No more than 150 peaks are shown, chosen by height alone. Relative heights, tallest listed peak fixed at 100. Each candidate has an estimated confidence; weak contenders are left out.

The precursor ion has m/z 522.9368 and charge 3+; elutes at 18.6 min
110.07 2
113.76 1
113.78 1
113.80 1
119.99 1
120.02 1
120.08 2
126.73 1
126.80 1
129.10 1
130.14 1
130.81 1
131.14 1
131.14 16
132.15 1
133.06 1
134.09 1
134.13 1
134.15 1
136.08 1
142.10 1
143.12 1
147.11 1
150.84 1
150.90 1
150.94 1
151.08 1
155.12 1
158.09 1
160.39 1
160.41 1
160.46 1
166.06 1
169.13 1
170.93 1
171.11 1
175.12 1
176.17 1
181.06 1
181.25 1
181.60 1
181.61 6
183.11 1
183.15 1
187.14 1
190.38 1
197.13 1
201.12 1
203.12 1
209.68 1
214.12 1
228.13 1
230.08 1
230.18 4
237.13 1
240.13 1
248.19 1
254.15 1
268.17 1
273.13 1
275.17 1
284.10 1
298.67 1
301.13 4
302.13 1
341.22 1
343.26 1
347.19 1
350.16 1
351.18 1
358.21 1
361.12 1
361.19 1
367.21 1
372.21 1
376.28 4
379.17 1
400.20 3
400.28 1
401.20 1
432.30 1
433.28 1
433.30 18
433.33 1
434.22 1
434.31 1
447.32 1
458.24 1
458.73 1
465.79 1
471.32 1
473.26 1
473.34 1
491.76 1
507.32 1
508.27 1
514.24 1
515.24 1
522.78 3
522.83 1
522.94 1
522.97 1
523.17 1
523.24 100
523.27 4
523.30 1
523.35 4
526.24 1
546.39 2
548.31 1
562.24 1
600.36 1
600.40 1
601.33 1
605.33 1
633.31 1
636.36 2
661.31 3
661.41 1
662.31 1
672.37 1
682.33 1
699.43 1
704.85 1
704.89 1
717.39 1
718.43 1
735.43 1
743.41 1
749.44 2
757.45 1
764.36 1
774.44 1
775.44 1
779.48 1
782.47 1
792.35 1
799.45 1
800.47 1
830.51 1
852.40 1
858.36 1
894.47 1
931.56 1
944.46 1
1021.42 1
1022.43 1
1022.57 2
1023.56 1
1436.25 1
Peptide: YHVNFMGGDLGK(tmt)
How sure: very high, 99%
Modifications: a TMT 6/10/11-plex tag on K12
Calculated monoisotopic mass: 1565.7863 Da
Precursor error: +1.4 ppm
Cleavages seen: 10 of 11
Observed mass: 1565.789 Da
Peak identities: 433.30 y2, 131.14 tag reporter, 301.13 b2, 376.28 y1, 661.31 b5, 400.20 b3, 546.39 y3, 120.08 Imm-F, 110.07 Imm-H, 775.44 y6, 633.31 a5, 514.24 b4, 1021.42 b9, 230.08 internal-GGD, 434.31 y2 isotope, 136.08 Imm-Y, 662.31 b5 isotope, 130.14 tag reporter, 302.13 b2 isotope, 361.19 internal-VNF, 273.13 a2, 361.12 internal-MGGD, 131.14 tag reporter, 792.35 b6, 143.12 internal-LG-28, 132.15 tag reporter isotope, 171.11 internal-LG, 757.45 y6-18, 515.24 b4 isotope, 372.21 a3, 661.41 y4, 214.12 internal-VN, 237.13 internal-HV, 764.36 a6, 351.18 internal-HVN, 401.20 b3 isotope, 718.43 y5

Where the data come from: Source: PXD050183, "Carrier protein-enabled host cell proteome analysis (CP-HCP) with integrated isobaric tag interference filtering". Derived from Escherichia coli. The sample: strain: DH5-alpha; material: cell lysate digest; medium: LB broth. Peptides were produced with trypsin as the protease. Tandem mass spectra were obtained on Orbitrap Fusion by means of HCD fragmentation.